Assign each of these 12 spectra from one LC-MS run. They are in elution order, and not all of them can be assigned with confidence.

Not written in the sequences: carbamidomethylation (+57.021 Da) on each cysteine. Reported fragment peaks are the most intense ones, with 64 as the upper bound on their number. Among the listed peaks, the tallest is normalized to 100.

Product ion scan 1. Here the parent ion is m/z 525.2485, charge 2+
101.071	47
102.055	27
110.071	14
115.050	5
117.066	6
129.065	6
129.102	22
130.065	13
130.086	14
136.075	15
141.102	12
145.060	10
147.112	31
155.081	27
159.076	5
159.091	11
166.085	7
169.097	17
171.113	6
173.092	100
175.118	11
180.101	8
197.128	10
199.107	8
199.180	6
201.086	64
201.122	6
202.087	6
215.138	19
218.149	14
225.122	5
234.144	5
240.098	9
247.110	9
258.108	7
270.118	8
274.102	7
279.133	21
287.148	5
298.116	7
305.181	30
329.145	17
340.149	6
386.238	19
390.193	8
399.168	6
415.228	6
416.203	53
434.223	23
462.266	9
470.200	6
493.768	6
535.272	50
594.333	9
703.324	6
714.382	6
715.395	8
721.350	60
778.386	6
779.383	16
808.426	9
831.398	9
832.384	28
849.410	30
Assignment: AEQWTESAK, 0.99
Error: -0.1 ppm
Fragment ions: 173.09 is a2, 201.09 is b2, 721.35 is y6, 416.20 is y7-H2O(2+), 535.27 is y5, 101.07 is immonium Q, 147.11 is y1, 305.18 is y3, 849.41 is y7, 832.38 is y7-NH3, 102.06 is immonium E, 434.22 is y4, 129.10 is y1-H2O, 329.15 is b3, 218.15 is y2, 130.09 is y1-NH3, 159.09 is immonium W, 240.10 is internal EQ-H2O, 831.40 is y7-H2O, 258.11 is internal EQ, 202.09 is b2 M+1, 201.12 is y2-NH3, 159.08 is internal SA

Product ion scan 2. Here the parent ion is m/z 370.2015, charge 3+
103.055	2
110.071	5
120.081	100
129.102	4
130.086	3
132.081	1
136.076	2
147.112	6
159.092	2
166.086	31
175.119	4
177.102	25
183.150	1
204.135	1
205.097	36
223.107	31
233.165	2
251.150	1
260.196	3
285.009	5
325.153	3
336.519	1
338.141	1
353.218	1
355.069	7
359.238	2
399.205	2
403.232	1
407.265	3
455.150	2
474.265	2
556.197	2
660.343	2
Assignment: TPLHWAIDR, 0.90
Error: +0.1 ppm
Fragment ions: 110.07 is immonium H, 175.12 is y1, 660.34 is y5, 399.21 is y6(2+), 159.09 is immonium W, 474.27 is y4, 336.52 is y8(3+), 403.23 is y3

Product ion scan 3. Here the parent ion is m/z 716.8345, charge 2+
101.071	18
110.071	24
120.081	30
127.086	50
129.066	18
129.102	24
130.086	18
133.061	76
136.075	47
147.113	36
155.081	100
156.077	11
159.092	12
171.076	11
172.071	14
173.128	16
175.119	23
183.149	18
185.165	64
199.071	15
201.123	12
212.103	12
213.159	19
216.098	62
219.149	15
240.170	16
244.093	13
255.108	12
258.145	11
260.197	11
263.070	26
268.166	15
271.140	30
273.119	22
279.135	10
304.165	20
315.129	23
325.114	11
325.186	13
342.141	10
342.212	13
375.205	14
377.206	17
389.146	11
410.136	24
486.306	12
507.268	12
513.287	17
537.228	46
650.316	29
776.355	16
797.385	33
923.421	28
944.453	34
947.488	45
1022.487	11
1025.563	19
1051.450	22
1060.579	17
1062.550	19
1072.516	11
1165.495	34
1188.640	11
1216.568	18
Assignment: GPINGGDCDTWLK, 0.90
Error: +6.4 ppm
Fragment ions: 155.08 is b2, 127.09 is a2, 147.11 is y1, 1165.50 is y10, 129.10 is y1-H2O, 1051.45 is y9, 130.09 is y1-NH3, 240.17 is a3, 268.17 is b3, 325.19 is internal PIN, 159.09 is immonium W, 260.20 is y2

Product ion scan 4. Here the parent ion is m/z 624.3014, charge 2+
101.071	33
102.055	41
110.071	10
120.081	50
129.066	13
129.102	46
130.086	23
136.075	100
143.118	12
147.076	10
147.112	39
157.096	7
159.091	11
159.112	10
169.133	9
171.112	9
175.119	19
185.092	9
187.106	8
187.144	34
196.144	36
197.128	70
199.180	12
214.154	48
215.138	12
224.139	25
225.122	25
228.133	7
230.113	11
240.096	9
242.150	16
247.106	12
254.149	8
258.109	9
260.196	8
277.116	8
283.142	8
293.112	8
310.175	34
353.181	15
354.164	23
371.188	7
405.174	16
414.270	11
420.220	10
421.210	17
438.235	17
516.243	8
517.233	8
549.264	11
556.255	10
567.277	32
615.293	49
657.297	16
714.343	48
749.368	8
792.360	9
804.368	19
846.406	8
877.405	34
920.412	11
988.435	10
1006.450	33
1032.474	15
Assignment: QLEYFEQYK, 0.99
Error: +1.0 ppm
Fragment ions: 136.08 is immonium Y, 120.08 is immonium F, 615.29 is parent-H2O(2+), 214.15 is a2, 714.34 is y5, 129.10 is y1-H2O, 102.06 is immonium E, 147.11 is y1, 877.41 is y6, 310.18 is y2, 1006.45 is y7, 101.07 is a1, 567.28 is y4, 225.12 is b2-NH3, 224.14 is b2-H2O, 354.16 is b3-NH3, 130.09 is y1-NH3, 438.24 is y3, 421.21 is y3-NH3, 242.15 is b2, 405.17 is internal FEQ, 353.18 is b3-H2O, 920.41 is b7-H2O, 549.26 is y4-H2O, 230.11 is internal EQ-CO, 988.44 is y7-H2O, 420.22 is y3-H2O, 258.11 is internal EQ, 792.36 is b6-H2O, 240.10 is internal EQ-H2O, 293.11 is internal EY, 516.24 is b4-H2O, 277.12 is internal FE, 517.23 is b4-NH3, 371.19 is b3

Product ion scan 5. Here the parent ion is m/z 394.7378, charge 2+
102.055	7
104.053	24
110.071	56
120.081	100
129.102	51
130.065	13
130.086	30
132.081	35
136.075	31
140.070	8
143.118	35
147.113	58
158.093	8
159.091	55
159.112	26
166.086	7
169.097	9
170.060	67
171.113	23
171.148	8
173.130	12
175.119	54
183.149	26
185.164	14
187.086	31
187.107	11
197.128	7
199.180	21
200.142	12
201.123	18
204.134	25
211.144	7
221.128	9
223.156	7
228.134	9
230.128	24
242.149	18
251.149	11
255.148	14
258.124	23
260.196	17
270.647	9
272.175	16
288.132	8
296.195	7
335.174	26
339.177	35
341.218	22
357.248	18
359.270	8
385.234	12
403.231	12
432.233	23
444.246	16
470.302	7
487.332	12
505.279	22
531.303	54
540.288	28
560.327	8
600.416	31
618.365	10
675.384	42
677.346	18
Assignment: IGLNMIK, 0.85
Error: -2.0 ppm
Fragment ions: 147.11 is y1, 129.10 is y1-H2O, 675.38 is y6, 143.12 is a2, 130.09 is y1-NH3, 104.05 is immonium M, 171.11 is b2, 505.28 is y4, 260.20 is y2, 618.37 is y5

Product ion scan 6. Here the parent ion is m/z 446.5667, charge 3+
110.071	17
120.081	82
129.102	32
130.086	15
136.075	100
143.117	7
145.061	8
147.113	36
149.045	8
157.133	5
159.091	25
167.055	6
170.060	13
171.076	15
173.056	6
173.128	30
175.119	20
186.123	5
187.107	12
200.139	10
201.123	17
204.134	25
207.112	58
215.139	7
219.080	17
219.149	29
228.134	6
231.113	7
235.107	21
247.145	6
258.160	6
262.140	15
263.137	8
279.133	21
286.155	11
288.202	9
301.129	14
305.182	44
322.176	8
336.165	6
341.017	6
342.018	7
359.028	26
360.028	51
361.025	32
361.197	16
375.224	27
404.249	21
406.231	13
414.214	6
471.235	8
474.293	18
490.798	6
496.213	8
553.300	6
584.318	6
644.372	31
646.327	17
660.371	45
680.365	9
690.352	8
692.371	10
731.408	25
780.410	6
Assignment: YHLGLSNFTTGK, 0.99
Error: +0.5 ppm
Fragment ions: 136.08 is immonium Y, 120.08 is immonium F, 305.18 is y3, 147.11 is y1, 129.10 is y1-H2O, 204.13 is y2, 110.07 is immonium H, 130.09 is y1-NH3, 301.13 is b2, 406.23 is y4, 187.11 is y2-NH3, 471.24 is b4, 584.32 is b5, 553.30 is y5, 414.21 is b3, 186.12 is y2-H2O

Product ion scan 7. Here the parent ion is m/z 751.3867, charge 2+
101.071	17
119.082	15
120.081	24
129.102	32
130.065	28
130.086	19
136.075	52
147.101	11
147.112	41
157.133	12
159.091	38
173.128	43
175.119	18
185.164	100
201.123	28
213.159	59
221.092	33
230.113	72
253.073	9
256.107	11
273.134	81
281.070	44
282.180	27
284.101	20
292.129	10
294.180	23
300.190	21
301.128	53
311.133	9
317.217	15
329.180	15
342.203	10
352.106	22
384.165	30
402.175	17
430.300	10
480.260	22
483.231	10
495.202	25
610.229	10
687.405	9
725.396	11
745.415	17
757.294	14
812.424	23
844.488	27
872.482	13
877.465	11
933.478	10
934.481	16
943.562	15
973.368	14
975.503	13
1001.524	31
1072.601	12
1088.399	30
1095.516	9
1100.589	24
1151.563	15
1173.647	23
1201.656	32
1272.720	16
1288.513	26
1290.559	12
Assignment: NWTVENAEQLGIK, 0.50; NWTVENAEQLGLK, 0.50
These differ only by I and L, which have the same mass.
Fragment ions (first sequence): 273.13 is a2, 301.13 is b2, 147.11 is y1, 159.09 is immonium W, 129.10 is y1-H2O, 1001.52 is y9, 384.17 is b3-H2O, 1100.59 is y10, 300.19 is y3-NH3, 284.10 is b2-NH3, 130.09 is y1-NH3, 101.07 is immonium Q, 402.18 is b3, 317.22 is y3, 872.48 is y8, 430.30 is y4, 483.23 is b4-H2O, 687.41 is y6

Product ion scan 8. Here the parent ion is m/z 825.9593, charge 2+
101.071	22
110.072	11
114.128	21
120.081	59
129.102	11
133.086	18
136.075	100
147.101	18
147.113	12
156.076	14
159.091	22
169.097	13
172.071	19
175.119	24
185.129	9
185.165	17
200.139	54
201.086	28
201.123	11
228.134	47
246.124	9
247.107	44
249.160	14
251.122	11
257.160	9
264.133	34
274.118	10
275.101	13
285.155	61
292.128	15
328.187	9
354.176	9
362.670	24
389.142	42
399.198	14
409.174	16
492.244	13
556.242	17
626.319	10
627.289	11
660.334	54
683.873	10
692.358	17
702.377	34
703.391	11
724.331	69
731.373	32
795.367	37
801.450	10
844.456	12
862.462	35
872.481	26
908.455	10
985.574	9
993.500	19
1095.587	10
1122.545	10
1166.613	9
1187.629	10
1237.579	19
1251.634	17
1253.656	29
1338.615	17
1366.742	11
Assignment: NGLISASELHQVLNR, 0.90
Error: +11.6 ppm
Fragment ions: 285.16 is b3, 1253.66 is y11, 175.12 is y1, 101.07 is immonium Q, 172.07 is b2, 110.07 is immonium H, 1366.74 is y12, 683.87 is y12(2+), 1095.59 is y9, 626.32 is b7-NH3, 257.16 is a3

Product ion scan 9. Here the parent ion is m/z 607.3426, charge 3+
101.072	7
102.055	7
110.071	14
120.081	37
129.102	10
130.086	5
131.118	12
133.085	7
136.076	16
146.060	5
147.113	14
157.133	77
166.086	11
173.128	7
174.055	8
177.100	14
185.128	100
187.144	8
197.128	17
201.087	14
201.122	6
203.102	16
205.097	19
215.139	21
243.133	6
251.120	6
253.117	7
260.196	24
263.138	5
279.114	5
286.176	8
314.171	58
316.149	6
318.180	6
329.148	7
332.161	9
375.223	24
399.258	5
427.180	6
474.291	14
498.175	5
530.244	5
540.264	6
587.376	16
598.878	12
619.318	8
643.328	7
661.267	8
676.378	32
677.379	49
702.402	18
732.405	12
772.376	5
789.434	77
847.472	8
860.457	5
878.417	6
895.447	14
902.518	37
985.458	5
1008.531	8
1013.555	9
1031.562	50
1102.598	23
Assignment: LTALHPDVLQLCLQAK, 0.90
Error: +1.9 ppm
Fragment ions: 215.14 is b2, 197.13 is b2-H2O, 147.11 is y1, 110.07 is immonium H, 732.41 is y6, 129.10 is y1-H2O, 187.14 is a2, 847.47 is b8, 619.32 is y5, 286.18 is b3, 101.07 is immonium Q, 201.12 is y2-NH3, 399.26 is b4, 860.46 is y7, 130.09 is y1-NH3

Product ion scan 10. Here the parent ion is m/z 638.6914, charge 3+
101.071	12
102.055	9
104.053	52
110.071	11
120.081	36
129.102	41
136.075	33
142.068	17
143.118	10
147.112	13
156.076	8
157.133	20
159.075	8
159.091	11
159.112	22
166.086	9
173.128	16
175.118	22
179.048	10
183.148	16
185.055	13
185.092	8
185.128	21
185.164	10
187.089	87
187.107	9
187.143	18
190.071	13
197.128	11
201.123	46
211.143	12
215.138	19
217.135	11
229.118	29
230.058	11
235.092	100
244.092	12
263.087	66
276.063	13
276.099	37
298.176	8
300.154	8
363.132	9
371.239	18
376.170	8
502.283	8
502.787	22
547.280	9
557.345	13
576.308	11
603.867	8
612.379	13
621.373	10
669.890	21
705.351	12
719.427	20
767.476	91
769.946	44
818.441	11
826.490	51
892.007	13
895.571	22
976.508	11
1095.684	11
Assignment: MMLTVDQSLKPISVPVR, 0.99
Error: +2.4 ppm
Fragment ions: 235.09 is a2, 767.48 is y7, 263.09 is b2, 104.05 is immonium M, 826.49 is y15(2+), 201.12 is internal TV, 769.95 is y14(2+), 175.12 is y1, 895.57 is y8, 159.11 is internal SV-CO, 669.89 is y12(2+), 719.43 is y13(2+), 215.14 is internal LT, 187.14 is internal LT-CO, 371.24 is y3, 183.15 is internal PI-CO, 173.13 is internal TV-CO, 612.38 is y11(2+), 557.35 is y5, 892.01 is y16(2+), 211.14 is internal PI, 244.09 is internal DQ, 101.07 is immonium Q, 1095.68 is y10, 197.13 is internal VP, 187.11 is internal SV, 603.87 is y11-NH3(2+), 298.18 is internal PIS, 376.17 is b3
Looks chimeric with: DIASALESISNR, 2+, precursor 638.33. Ions: 229.12 is b2, 300.15 is b3, 576.31 is y5, 705.35 is y6, 976.51 is y9

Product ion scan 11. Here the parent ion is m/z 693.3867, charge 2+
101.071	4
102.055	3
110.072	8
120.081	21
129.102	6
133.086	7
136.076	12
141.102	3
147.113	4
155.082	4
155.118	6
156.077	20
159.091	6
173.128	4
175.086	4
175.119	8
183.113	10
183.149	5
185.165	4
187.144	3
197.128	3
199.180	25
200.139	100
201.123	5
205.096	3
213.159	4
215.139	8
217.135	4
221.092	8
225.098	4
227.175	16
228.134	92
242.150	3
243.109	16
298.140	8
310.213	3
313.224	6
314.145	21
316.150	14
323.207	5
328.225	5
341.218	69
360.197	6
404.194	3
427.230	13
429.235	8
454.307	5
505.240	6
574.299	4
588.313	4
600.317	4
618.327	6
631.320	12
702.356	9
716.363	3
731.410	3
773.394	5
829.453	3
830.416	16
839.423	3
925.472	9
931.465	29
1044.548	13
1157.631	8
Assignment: no reliable match

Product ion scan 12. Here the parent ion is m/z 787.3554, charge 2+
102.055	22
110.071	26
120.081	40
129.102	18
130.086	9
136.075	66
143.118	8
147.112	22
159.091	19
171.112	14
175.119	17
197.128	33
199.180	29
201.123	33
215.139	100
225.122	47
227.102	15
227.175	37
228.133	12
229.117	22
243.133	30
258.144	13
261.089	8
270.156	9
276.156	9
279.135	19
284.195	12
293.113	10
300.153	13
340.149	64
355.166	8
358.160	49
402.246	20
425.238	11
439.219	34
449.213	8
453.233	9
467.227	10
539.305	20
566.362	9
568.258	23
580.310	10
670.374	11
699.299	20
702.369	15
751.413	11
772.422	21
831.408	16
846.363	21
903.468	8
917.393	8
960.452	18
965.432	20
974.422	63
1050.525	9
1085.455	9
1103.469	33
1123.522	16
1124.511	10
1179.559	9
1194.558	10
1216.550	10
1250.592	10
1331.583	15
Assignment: ELDLEGAFMEYEK, 0.99
Error: -3.5 ppm
Fragment ions: 215.14 is a2, 136.08 is immonium Y, 340.15 is b3-H2O, 974.42 is y8, 358.16 is b3, 225.12 is b2-H2O, 120.08 is immonium F, 439.22 is y3, 201.12 is internal LD-CO, 1103.47 is y9, 243.13 is b2, 568.26 is y4, 147.11 is y1, 229.12 is internal LD, 102.06 is a1, 846.36 is y6, 699.30 is y5, 129.10 is y1-H2O, 1331.58 is y11, 258.14 is y2-H2O, 300.15 is internal LEG, 293.11 is internal EY, 1216.55 is y10, 453.23 is b4-H2O, 1085.46 is y9-H2O, 130.09 is y1-NH3, 276.16 is y2, 917.39 is y7, 261.09 is internal ME

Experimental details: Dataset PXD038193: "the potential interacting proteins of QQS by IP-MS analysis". The sample was prepared from Arabidopsis thaliana. The sample: material: anthers; time: flower stage 12-15; genotype: wild type; extract: anti-FLAG immunoprecipitation. The sample was digested using trypsin. Fragment spectra were generated by HCD and measured on LTQ.